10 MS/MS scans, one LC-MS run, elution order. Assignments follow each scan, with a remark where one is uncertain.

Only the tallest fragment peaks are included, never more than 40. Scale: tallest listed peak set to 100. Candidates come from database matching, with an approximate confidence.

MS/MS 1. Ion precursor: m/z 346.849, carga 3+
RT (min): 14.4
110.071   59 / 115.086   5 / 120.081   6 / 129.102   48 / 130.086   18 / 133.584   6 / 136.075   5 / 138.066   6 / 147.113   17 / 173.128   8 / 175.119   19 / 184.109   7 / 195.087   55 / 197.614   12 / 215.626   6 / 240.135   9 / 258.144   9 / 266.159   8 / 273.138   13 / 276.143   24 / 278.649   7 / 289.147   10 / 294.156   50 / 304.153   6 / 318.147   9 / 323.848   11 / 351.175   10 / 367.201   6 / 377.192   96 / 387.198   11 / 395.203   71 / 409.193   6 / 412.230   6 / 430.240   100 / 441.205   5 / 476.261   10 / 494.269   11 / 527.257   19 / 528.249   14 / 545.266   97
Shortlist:
1. HGVTVDAT[-18.0106]TR (0.45)
2. HGVTVDATT[-18.0106]R (0.45)
These differ only in where the modification sits.
Source protein: Ankyrin-1 (Ank1, Q02357) | Precursor neutral mass: 1037.525 Da
Matched peaks, assuming the first: 110.071 is imm. H, 175.119 is y1, 195.087 is b2, 215.626 is y4^2, 240.135 is int(GVT-18), 258.144 is int(GVT), 266.159 is a3, 273.138 is y5^2, 276.143 is b3-18, 294.156 is b3, 377.192 is b4-18, 395.203 is b4, 412.230 is y4-18, 430.240 is y4, 476.261 is b5-18, 494.269 is b5, 527.257 is y5-18, 545.266 is y5

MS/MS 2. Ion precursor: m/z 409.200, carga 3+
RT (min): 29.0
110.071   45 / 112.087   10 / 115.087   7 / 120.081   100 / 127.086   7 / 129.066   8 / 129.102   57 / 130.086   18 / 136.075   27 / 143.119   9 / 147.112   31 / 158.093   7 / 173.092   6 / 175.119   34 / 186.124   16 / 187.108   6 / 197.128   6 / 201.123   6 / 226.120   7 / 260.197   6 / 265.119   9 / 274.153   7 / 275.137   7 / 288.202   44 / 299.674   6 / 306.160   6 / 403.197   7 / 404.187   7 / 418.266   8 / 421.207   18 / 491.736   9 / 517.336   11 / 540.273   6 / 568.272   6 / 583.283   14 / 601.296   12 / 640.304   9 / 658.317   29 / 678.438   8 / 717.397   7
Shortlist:
1. KYEFGES[-18.0106]DLR (0.35)
2. KYEFGE[-18.0106]SDLR (0.30)
3. KYEFGESD[-18.0106]LR (0.25)
These differ only in where the modification sits.
Precursor neutral mass: 1224.578 Da
Matched peaks, assuming the first: 112.087 is imm. R-17, 120.081 is imm. F, 136.075 is imm. Y, 158.093 is y1-17, 175.119 is y1, 274.153 is b2-18, 275.137 is b2-17, 288.202 is y2, 403.197 is y7^2, 404.187 is b3-17, 421.207 is b3, 568.272 is b4, 583.283 is y5-18, 601.296 is y5, 640.304 is y6-18, 658.317 is y6

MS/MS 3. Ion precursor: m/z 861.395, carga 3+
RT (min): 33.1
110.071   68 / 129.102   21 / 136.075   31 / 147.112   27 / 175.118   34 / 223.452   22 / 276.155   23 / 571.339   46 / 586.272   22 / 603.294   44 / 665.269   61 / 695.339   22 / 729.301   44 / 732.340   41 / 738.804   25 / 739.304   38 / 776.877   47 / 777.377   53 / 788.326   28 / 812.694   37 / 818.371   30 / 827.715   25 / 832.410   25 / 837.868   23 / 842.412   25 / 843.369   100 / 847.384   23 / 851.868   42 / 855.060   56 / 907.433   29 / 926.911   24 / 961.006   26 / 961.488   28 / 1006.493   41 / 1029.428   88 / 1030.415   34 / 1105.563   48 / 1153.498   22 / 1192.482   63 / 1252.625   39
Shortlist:
1. RDNEVDGQDYHFVVSREQMEK as its M+1 isotope (0.90)
Modifications: none | Intensity explained: 59% | Bond coverage: 9 of 20 | Precursor neutral mass: 2581.163 Da (M+1 peak)
Matched peaks: 110.071 is imm. H, 129.102 is y1-18, 136.075 is imm. Y, 147.112 is y1, 276.155 is y2, 665.269 is b11^2, 695.339 is y11^2, 729.301 is b6, 738.804 is b12^2, 739.304 is b12^2 M+1, 776.877 is y12^2, 777.377 is y12^2 M+1, 788.326 is b13^2, 837.868 is b14^2, 855.060 is precursor-18^3, 907.433 is y7, 1006.493 is y8, 1029.428 is b9, 1105.563 is y9, 1153.498 is b19^2, 1192.482 is b10, 1252.625 is y10

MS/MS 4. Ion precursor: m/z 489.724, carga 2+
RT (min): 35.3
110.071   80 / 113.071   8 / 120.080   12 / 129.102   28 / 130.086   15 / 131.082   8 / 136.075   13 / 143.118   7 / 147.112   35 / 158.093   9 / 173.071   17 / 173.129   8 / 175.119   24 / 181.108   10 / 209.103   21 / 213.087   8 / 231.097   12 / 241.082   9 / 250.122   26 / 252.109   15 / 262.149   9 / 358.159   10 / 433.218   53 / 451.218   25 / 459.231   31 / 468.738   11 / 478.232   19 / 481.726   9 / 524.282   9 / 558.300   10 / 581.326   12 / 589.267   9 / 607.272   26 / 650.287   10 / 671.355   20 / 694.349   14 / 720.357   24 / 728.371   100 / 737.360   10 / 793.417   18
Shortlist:
1. EELEDICK (0.99)
Modifications: none | Intensity explained: 27% | Bond coverage: 5 of 7 | Source protein: Spliceosome associated factor 3, U4/U6 recycling protein (Sart3, Q9JLI8) | Precursor neutral mass: 977.433 Da
Matched peaks: 129.102 is y1-18, 130.086 is y1-17, 147.112 is y1, 231.097 is a2, 241.082 is b2-18, 250.122 is y2, 358.159 is int(LED), 478.232 is y4, 589.267 is y5-18, 607.272 is y5, 720.357 is y6

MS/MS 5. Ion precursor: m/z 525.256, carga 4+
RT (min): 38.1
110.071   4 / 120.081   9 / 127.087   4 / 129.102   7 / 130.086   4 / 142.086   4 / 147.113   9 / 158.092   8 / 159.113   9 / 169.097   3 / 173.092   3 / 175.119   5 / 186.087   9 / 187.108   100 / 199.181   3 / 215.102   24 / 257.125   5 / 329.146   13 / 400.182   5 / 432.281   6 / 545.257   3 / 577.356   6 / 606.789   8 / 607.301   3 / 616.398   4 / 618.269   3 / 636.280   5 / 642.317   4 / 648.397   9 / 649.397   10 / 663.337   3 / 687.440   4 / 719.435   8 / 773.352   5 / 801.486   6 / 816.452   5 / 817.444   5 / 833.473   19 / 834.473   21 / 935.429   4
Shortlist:
1. SVDKDPMLLSGT[-18.0106]HVMEGSGR (0.20)
2. SVDKDPMLLS[-18.0106]GTHVMEGSGR (0.10)
These differ only in where the modification sits.
Precursor neutral mass: 2096.995 Da
Matched peaks, assuming the first: 110.071 is imm. H, 158.092 is y1-17, 159.113 is a2, 169.097 is b2-18, 175.119 is y1, 187.108 is b2, 215.102 is int(VD), 545.257 is b5, 606.789 is y12^2, 618.269 is y6-18, 636.280 is y6, 642.317 is b6, 663.337 is y13^2, 773.352 is b7

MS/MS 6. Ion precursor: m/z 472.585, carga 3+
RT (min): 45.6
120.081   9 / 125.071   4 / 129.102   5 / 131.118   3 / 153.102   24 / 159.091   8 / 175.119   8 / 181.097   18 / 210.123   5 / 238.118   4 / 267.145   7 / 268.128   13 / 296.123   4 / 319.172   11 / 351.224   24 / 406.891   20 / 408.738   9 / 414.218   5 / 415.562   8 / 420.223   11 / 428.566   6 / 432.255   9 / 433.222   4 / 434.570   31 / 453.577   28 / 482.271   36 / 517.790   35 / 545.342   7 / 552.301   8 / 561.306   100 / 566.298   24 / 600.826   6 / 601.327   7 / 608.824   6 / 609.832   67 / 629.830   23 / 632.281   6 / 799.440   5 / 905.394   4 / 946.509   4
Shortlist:
1. GGT[-18.0106]PSAFDRILGSR (0.85)
Modifications: dehydration on T3 | Intensity explained: 78% | Bond coverage: 12 of 13 | Precursor neutral mass: 1414.733 Da
Matched peaks: 120.081 is imm. F, 153.102 is int(T[-18.0106]P-28), 175.119 is y1, 181.097 is int(T[-18.0106]P), 238.118 is int(GT[-18.0106]P), 268.128 is int(T[-18.0106]PS), 319.172 is y3, 351.224 is y6^2, 406.891 is y11^3, 408.738 is y7^2, 432.255 is y4, 434.570 is y12^3, 453.577 is y13^3, 482.271 is y8^2, 517.790 is y9^2, 545.342 is y5, 552.301 is y10-18^2, 561.306 is y10^2, 600.826 is y11-18^2, 601.327 is y11-18^2 M+1, 609.832 is y11^2, 799.440 is y7-17, 946.509 is y8-17

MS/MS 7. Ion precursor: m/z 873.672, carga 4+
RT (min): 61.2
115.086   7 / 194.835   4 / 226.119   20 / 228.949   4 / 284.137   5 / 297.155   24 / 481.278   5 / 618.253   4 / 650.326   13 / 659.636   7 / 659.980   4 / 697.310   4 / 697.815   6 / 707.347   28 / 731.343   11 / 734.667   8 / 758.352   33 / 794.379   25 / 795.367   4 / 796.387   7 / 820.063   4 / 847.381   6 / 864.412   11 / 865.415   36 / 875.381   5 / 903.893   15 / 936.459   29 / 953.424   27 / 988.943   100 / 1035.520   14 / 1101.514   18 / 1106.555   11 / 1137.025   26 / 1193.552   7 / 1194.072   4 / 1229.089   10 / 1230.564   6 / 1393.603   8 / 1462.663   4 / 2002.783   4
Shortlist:
1. PRFC[+57.0215]QEFQHYPAMGGVAPQALAVAASGPGSSFR (0.90)
Modifications: carbamidomethylation on C4 | Intensity explained: 85% | Bond coverage: 15 of 32 | Source protein: Pregnancy zone protein (Pzp, Q61838) | Precursor neutral mass: 3490.659 Da
Matched peaks: 226.119 is int(PQ), 297.155 is int(APQ), 481.278 is int(PQALA), 650.326 is y6, 659.636 is b17^3, 697.310 is b10^2, 697.815 is b10^2 M+1, 707.347 is y7, 734.667 is b19^3, 758.352 is b20^3, 794.379 is y8, 865.415 is y9, 875.381 is b14^2, 903.893 is b15^2, 936.459 is y10, 953.424 is b16^2, 988.943 is b17^2, 1035.520 is y11, 1101.514 is b19^2, 1106.555 is y12, 1137.025 is b20^2, 1193.552 is b21^2, 1229.089 is b22^2, 1230.564 is b9, 1393.603 is b10

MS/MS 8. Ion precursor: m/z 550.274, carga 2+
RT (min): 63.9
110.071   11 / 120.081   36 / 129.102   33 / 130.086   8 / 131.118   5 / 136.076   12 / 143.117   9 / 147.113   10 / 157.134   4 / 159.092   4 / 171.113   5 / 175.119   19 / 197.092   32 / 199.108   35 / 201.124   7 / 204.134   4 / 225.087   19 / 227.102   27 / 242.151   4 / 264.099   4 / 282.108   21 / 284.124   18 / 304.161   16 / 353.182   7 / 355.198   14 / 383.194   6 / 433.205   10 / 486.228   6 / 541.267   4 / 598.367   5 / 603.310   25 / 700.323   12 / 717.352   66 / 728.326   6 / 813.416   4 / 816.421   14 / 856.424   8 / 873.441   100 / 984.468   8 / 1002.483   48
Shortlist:
1. PEGVNGIEER (0.99)
Modifications: none | Intensity explained: 64% | Bond coverage: 8 of 9 | Precursor neutral mass: 1098.533 Da
Matched peaks: 143.117 is int(GI-28), 171.113 is int(GI), 175.119 is y1, 199.108 is a2, 227.102 is b2, 284.124 is b3, 304.161 is y2, 355.198 is a4, 383.194 is b4, 433.205 is y3, 541.267 is precursor-18^2, 603.310 is y5, 700.323 is y6-17, 717.352 is y6, 816.421 is y7, 873.441 is y8, 984.468 is y9-18, 1002.483 is y9

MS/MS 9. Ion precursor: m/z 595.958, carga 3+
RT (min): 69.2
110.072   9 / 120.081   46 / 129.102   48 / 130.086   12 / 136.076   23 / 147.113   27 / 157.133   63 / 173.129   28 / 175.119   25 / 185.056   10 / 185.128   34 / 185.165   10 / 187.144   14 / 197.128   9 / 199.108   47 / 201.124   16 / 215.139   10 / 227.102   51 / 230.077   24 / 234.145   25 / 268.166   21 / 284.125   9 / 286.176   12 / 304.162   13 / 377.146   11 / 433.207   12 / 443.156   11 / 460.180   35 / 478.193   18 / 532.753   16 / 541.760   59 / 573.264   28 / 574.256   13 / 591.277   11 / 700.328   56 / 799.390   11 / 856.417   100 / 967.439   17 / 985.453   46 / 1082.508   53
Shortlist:
1. DNFTLIPEGVN[-17.0265]GIEER (0.70)
Precursor neutral mass: 1784.852 Da
Matched peaks: 120.081 is imm. F, 175.119 is y1, 187.144 is int(TL-28), 197.128 is int(TL-18), 199.108 is int(PE-28), 215.139 is int(TL), 227.102 is int(PE), 230.077 is b2, 284.125 is int(PEG), 304.162 is y2, 377.146 is b3, 433.207 is y3, 460.180 is b4-18, 478.193 is b4, 532.753 is y10-18^2, 541.760 is y10^2, 573.264 is b5-18, 574.256 is b5-17, 591.277 is b5, 700.328 is y6, 799.390 is y7, 856.417 is y8, 967.439 is y9-18, 985.453 is y9, 1082.508 is y10

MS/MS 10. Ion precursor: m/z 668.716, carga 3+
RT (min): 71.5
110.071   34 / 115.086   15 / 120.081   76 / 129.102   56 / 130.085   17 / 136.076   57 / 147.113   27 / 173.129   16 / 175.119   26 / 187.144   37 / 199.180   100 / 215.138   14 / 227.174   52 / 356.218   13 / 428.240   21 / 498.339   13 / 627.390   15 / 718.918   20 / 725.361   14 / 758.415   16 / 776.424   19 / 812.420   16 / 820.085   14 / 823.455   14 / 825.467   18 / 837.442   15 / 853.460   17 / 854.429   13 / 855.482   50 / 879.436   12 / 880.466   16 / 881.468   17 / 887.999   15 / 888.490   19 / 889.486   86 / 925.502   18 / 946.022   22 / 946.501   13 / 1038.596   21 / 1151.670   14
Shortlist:
1. LLEVDNRVVLPM[+15.9949]E[-18.0106]LPIR (0.35)
Precursor neutral mass: 2003.126 Da
Matched peaks: 175.119 is y1, 199.180 is a2, 227.174 is b2, 356.218 is b3, 498.339 is y4, 853.460 is y7, 880.466 is y15-18^2, 889.486 is y15^2, 946.022 is y16^2, 1038.596 is b9, 1151.670 is b10

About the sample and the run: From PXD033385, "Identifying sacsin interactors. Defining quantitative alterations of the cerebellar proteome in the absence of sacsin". The study's record names Homo sapiens and Mus musculus. Conditions of this sample: strain: C57BL/6; material: cerebellum; genotype: wild type; extract: whole tissue lysate (8 M urea); method: Orbitrap Exploris 480. Protein cleavage by trypsin. Peptides were fragmented with HCD.